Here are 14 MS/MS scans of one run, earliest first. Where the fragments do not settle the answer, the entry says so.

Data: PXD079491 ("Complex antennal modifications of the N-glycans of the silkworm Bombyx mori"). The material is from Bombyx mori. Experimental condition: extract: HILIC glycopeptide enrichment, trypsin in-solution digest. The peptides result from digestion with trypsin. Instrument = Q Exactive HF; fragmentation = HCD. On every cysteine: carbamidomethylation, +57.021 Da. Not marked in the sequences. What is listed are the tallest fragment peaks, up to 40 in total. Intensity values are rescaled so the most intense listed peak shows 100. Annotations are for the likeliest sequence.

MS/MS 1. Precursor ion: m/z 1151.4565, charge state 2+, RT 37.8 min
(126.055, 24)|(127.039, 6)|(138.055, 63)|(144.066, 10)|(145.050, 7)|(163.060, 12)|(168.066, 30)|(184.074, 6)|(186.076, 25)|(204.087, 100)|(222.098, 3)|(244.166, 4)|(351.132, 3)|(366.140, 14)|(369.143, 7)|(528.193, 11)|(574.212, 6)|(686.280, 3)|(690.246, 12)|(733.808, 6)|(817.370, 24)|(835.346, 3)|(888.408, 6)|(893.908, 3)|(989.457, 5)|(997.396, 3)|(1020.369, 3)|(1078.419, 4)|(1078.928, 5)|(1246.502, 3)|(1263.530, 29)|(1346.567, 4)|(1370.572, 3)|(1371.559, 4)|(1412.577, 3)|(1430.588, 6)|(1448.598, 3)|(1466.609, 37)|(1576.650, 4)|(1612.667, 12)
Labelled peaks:
ox HexNAc fragment 138.055
ox HexNAc fragment 144.066
ox HexNAc-2H2O 168.066
ox HexNAc-H2O 186.076
ox HexNAc 204.087
y2 244.166
ox HexHexNAc 366.140
ox Hex2HexNAc 528.193
internal PGCCV 574.212
Y1++ 733.808
y7 817.370
Y2++ 835.346
y8 888.408
y9 989.457
Y4++ 997.396
b9 1020.369
Y5++ 1078.419
Y5++ isotope 1078.928
Y0 1263.530
Y1 1466.609
Y1+Fuc 1612.667
Sequence: N[Glycan:HexNAc2Hex3Fuc1]CTAPGCCVPK (strong, 90%)

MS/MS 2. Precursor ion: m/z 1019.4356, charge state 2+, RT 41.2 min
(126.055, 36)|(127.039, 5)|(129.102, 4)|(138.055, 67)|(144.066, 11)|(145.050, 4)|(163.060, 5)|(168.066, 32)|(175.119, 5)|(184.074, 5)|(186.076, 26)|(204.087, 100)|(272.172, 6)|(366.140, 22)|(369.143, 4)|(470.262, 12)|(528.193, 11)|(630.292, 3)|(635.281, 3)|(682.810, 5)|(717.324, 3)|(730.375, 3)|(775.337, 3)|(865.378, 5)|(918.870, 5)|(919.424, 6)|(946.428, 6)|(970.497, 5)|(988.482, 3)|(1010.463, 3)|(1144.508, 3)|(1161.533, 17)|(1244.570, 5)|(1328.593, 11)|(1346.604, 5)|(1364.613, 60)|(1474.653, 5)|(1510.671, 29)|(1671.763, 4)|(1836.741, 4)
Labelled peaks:
ox HexNAc fragment 138.055
ox HexNAc fragment 144.066
ox HexNAc-2H2O 168.066
y1 175.119
ox HexNAc-H2O 186.076
ox HexNAc 204.087
ox HexHexNAc 366.140
ox Hex2HexNAc 528.193
Y1++ 682.810
y6 730.375
Y3++ 865.378
y8 946.428
Y0 1161.533
Y1 1364.613
Y1+Fuc 1510.671
Sequence: N[Glycan:HexNAc2Hex2Fuc1]TSECGPLQR (strong, 90%)

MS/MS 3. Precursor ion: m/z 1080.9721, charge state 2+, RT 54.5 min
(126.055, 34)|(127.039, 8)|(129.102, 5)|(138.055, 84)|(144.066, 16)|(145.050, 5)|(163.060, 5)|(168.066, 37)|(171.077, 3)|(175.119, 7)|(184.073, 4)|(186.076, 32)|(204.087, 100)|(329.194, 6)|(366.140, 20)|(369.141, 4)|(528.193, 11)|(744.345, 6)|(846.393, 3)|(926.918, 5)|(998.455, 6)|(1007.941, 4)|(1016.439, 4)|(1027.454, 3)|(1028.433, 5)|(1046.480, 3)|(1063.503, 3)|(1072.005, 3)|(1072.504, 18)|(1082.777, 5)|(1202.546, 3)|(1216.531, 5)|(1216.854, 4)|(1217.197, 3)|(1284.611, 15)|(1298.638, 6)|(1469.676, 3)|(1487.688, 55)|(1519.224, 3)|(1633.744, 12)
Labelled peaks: -
Sequence: none found

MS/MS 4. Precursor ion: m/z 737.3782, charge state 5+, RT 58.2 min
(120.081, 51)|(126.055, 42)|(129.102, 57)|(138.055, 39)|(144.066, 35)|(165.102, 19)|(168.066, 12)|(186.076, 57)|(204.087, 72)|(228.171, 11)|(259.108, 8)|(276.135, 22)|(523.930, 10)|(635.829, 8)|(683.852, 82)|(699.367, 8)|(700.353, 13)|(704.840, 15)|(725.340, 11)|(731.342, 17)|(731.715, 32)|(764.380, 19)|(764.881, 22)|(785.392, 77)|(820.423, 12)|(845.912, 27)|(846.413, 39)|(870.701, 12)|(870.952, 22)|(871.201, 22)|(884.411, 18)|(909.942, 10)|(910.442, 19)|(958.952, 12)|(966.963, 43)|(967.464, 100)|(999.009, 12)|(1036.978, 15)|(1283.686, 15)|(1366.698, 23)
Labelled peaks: -
Sequence: unidentified

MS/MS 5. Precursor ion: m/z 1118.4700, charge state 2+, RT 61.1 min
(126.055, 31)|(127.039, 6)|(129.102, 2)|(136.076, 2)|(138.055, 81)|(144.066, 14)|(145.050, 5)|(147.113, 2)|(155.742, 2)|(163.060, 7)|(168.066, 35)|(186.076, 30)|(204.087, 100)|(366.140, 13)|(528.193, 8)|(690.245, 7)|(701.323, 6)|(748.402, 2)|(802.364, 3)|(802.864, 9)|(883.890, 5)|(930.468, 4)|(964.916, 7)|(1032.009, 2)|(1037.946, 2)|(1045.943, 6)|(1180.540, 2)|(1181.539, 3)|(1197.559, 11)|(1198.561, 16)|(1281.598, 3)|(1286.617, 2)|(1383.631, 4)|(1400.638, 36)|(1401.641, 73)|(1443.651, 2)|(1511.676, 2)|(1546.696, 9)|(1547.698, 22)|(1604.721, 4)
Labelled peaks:
y1-H2O 129.102
imm. Y 136.076
ox HexNAc fragment 138.055
ox HexNAc fragment 144.066
y1 147.113
ox HexNAc-2H2O 168.066
ox HexNAc-H2O 186.076
ox HexNAc 204.087
ox HexHexNAc 366.140
ox Hex2HexNAc 528.193
y7 748.402
Y2++ 802.364
Y0 1197.559
Y0 isotope 1198.561
Y1 1400.638
Y1+Fuc 1546.696
Sequence: DGYN[Glycan:HexNAc2Hex3Fuc1]GTCVLAK (strong, 90%)

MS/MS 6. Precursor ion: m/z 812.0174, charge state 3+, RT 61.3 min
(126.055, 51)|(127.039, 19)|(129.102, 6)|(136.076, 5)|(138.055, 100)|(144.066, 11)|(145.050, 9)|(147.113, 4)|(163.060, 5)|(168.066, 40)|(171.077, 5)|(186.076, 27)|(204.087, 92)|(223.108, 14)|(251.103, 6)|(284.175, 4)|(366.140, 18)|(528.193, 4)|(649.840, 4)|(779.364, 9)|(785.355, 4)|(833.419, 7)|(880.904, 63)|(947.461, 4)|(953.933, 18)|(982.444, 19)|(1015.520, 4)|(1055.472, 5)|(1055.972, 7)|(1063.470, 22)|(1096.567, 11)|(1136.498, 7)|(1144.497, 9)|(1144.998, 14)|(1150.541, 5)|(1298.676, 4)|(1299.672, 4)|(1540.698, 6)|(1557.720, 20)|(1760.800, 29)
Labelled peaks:
y1-H2O 129.102
imm. Y 136.076
ox HexNAc fragment 138.055
ox HexNAc fragment 144.066
y1 147.113
ox HexNAc-2H2O 168.066
ox HexNAc-H2O 186.076
ox HexNAc 204.087
a2 223.108
b2 251.103
y2 284.175
ox HexHexNAc 366.140
ox Hex2HexNAc 528.193
Y0++ 779.364
y7 833.419
Y1++ 880.904
y8 947.461
Y1+Fuc++ 953.933
Y2++ 982.444
Y2+Fuc++ 1055.472
Y2+Fuc++ isotope 1055.972
Y3++ 1063.470
Y4++ 1144.497
Y4++ isotope 1144.998
Y0 1557.720
Y1 1760.800
Sequence: SYSSSVN[Glycan:HexNAc2Hex2Fuc1]GSEYLHK (strong, 90%)

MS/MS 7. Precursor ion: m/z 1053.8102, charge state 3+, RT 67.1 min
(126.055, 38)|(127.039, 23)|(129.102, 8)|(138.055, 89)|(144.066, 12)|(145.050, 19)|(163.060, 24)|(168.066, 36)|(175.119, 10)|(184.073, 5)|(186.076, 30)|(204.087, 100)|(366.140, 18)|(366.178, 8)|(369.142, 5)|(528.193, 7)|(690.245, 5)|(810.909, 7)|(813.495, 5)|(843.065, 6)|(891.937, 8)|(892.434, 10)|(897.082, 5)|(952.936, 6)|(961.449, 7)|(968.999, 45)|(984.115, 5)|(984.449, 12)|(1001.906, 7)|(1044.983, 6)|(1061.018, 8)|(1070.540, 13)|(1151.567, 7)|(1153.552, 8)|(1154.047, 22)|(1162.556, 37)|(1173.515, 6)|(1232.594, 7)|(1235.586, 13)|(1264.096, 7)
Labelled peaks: -
Sequence: no confident match

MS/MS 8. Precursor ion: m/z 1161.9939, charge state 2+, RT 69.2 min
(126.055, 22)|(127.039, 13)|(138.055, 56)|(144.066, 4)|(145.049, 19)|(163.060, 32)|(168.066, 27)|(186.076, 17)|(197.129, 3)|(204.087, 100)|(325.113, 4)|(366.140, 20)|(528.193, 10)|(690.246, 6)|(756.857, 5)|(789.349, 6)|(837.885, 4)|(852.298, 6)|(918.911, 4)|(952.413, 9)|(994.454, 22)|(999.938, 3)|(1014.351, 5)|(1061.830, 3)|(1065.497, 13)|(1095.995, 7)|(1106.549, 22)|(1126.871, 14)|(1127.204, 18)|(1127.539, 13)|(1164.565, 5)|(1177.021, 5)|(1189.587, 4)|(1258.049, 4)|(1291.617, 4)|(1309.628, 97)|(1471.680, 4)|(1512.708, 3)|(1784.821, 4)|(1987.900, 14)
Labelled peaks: -
Sequence: no confident match

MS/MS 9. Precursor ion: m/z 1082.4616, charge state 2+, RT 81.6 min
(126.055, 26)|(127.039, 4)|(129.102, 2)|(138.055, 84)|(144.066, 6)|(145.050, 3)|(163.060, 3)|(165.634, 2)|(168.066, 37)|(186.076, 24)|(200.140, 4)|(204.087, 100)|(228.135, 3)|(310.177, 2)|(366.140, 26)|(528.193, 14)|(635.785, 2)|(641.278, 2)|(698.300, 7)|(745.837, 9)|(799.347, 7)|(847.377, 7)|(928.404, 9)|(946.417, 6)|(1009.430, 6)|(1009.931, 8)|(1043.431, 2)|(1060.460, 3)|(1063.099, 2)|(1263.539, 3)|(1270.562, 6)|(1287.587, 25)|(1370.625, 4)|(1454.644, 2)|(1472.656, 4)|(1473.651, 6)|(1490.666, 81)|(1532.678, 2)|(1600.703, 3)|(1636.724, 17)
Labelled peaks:
y1-H2O 129.102
ox HexNAc fragment 138.055
ox HexNAc fragment 144.066
ox HexNAc-2H2O 168.066
ox HexNAc-H2O 186.076
a2 200.140
ox HexNAc 204.087
b2 228.135
y2 310.177
ox HexHexNAc 366.140
ox Hex2HexNAc 528.193
y5 641.278
y6 698.300
Y1++ 745.837
y7 799.347
Y2++ 847.377
y8-H2O 928.404
y8 946.417
Y4++ 1009.430
Y4++ isotope 1009.931
y9-NH3 1043.431
y9 1060.460
Y0 1287.587
Y1 1490.666
Y1+Fuc 1636.724
Sequence: NLN[Glycan:HexNAc2Hex2Fuc1]FTGSDEYK (strong, 90%)

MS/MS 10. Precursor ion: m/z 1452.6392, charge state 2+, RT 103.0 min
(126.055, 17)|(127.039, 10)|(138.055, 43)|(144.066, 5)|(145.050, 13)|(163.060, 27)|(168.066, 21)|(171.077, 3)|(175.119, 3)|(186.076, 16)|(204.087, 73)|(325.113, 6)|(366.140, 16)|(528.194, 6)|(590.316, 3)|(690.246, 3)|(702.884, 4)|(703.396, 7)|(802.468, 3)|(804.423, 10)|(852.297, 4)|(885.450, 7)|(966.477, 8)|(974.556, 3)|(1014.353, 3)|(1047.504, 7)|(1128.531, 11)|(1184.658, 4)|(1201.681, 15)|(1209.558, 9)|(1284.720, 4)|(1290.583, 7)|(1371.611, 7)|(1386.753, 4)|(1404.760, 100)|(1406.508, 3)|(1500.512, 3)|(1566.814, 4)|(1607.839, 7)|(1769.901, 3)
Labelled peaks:
ox HexNAc fragment 138.055
ox HexNAc fragment 144.066
ox HexNAc-2H2O 168.066
ox HexNAc-H2O 186.076
ox HexNAc 204.087
ox HexHexNAc 366.140
ox Hex2HexNAc 528.194
y5 590.316
Y1++ 702.884
y6 703.396
y7 802.468
Y2++ 804.423
Y3++ 885.450
Y4++ 966.477
y9 974.556
Y5++ 1047.504
Y0 1201.681
Y1 1404.760
Y2 1607.839
Y3 1769.901
Sequence: IN[Glycan:HexNAc2Hex8]ATVLNEISK (strong, 90%)

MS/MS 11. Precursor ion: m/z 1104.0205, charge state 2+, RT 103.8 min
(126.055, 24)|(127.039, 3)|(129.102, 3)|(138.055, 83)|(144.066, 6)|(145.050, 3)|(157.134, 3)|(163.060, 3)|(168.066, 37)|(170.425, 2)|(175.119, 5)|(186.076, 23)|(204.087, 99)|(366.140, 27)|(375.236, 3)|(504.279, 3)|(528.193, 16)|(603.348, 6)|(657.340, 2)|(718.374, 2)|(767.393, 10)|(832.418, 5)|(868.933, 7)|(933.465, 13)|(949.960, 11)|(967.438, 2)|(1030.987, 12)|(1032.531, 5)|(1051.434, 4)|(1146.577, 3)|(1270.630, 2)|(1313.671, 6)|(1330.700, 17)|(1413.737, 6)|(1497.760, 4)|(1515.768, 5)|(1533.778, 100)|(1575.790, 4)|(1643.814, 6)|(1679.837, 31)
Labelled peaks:
ox HexNAc fragment 138.055
ox HexNAc fragment 144.066
a2 157.134
ox HexNAc-2H2O 168.066
y1 175.119
ox HexNAc-H2O 186.076
ox HexNAc 204.087
ox HexHexNAc 366.140
y3 375.236
y4 504.279
ox Hex2HexNAc 528.193
y5 603.348
y6 718.374
Y1++ 767.393
y7 832.418
Y2++ 868.933
y8 933.465
Y3++ 949.960
Y4++ 1030.987
y9 1032.531
y10 1146.577
Y0 1330.700
Y1 1533.778
Y1+Fuc 1679.837
Sequence: AIN[Glycan:HexNAc2Hex2Fuc1]VTNDVESLR (strong, 90%)

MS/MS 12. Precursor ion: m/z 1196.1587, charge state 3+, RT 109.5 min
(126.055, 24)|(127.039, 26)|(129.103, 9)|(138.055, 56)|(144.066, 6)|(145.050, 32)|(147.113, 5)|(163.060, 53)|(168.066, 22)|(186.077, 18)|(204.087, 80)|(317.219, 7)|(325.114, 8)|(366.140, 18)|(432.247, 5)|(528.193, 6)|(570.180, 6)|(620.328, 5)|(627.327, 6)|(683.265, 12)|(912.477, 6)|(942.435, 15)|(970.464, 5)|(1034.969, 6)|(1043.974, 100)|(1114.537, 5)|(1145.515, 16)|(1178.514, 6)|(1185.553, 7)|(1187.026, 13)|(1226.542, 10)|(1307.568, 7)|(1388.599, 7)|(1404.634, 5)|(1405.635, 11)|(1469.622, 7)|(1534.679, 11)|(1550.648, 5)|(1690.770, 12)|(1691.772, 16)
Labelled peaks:
y1-H2O 129.103
ox HexNAc fragment 138.055
ox HexNAc fragment 144.066
y1 147.113
ox HexNAc-2H2O 168.066
ox HexNAc-H2O 186.077
ox HexNAc 204.087
ox HexHexNAc 366.140
ox Hex2HexNAc 528.193
b6 627.327
b8 912.477
Y0++ 942.435
Y1++ 1043.974
b10 1114.537
Y2++ 1145.515
Y3++ 1226.542
Y4++ 1307.568
Y5++ 1388.599
Sequence: FTIGHAWVSDYGSSDN[Glycan:HexNAc2Hex8]K (strong, 90%)

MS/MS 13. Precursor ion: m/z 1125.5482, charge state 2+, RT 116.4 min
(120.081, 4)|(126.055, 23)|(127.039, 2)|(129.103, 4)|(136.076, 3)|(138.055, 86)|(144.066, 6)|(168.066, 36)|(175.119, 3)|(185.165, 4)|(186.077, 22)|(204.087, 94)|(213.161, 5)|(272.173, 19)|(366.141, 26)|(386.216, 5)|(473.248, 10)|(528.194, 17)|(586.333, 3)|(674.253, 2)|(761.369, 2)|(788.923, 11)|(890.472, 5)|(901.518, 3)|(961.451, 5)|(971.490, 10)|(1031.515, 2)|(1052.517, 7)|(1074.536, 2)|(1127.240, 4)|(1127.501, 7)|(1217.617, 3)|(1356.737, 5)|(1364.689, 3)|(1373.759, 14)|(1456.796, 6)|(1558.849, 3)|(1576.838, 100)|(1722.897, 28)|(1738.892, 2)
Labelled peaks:
imm. F 120.081
ox HexNAc fragment 138.055
ox HexNAc fragment 144.066
ox HexNAc-2H2O 168.066
y1 175.119
a2 185.165
ox HexNAc-H2O 186.077
ox HexNAc 204.087
b2 213.161
y2 272.173
ox HexHexNAc 366.141
y3 386.216
y4 473.248
ox Hex2HexNAc 528.194
y5 586.333
Y1++ 788.923
Y2++ 890.472
b8 901.518
Y3++ 971.490
Y4++ 1052.517
Y0 1373.759
Y1 1576.838
Y1+Fuc 1722.897
Sequence: VLFSVQN[Glycan:HexNAc2Hex2Fuc1]ISNPR (strong, 90%)

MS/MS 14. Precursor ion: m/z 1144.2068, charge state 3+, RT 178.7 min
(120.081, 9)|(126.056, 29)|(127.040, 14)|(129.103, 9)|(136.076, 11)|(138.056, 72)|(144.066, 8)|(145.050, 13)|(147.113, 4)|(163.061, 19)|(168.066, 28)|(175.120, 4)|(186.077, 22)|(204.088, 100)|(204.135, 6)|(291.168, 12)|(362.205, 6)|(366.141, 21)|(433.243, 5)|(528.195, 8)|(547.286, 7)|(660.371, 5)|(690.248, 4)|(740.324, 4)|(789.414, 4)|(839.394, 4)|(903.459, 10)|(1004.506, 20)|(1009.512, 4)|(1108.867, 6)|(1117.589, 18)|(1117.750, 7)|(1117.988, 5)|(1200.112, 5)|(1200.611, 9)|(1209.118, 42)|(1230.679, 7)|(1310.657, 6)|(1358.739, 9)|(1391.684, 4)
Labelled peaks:
y1-H2O 129.103
ox HexNAc fragment 138.056
ox HexNAc fragment 144.066
y1 147.113
ox HexNAc-2H2O 168.066
ox HexNAc-H2O 186.077
ox HexNAc 204.088
y2 204.135
y3 291.168
y4 362.205
ox HexHexNAc 366.141
y5 433.243
ox Hex2HexNAc 528.195
y6 547.286
y7 660.371
b7-NH3 740.324
y8 789.414
b8-NH3 839.394
y9 903.459
y10 1004.506
y11 1117.589
Y1++ 1209.118
y12 1230.679
Y2++ 1310.657
y13 1358.739
Y3++ 1391.684
Sequence: QANISNEVQILTNELNAASGK carrying about 1216 Da of N-glycan of unsettled composition (strong, 90%)